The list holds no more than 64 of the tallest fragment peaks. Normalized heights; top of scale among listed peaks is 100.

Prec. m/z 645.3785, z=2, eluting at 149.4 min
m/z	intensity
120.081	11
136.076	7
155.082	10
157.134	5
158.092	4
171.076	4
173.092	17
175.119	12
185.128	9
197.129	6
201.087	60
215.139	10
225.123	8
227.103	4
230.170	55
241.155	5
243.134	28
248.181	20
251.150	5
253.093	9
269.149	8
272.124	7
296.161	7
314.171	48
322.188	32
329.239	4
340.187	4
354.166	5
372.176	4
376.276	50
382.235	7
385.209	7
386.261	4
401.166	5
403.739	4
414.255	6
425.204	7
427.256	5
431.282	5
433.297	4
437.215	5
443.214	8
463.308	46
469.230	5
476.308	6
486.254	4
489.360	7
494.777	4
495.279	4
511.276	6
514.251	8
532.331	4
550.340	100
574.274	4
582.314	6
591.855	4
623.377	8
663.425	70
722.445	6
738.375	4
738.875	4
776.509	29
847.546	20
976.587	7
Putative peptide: AELEALLSSK(tmt) (99%)
Mass error: -1.3 ppm
Share of listed intensity explained: 70%
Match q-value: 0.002
Source protein: Myosin-14 (MYH14, Q7Z406)
Position in protein: 1528-1537
Taxon: Homo sapiens
Neutral mass: 1288.742 Da
Order not shown by the fragments: A1-E2
Marked peaks:
376.28	y1
463.31	y2
550.34	y3
663.43	y4
776.51	y5
847.55	y6
976.59	y7
201.09	b2
314.17	b3
443.21	b4
514.25	b5
532.33	y3-H2O
296.16	b3-H2O
425.20	b4-H2O
173.09	a2
486.25	a5
157.13	int AL-CO
185.13	int AL
215.14	int EL-CO
225.12	int EL-H2O
243.13	int EL
354.17	int ELE-H2O
372.18	int ELE
427.26	int LEAL
230.17	cleaved tag

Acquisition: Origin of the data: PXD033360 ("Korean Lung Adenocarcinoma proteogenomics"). The sample material stems from Homo sapiens. The digest was prepared with trypsin. MS2 spectra: HCD, acquired on Q Exactive.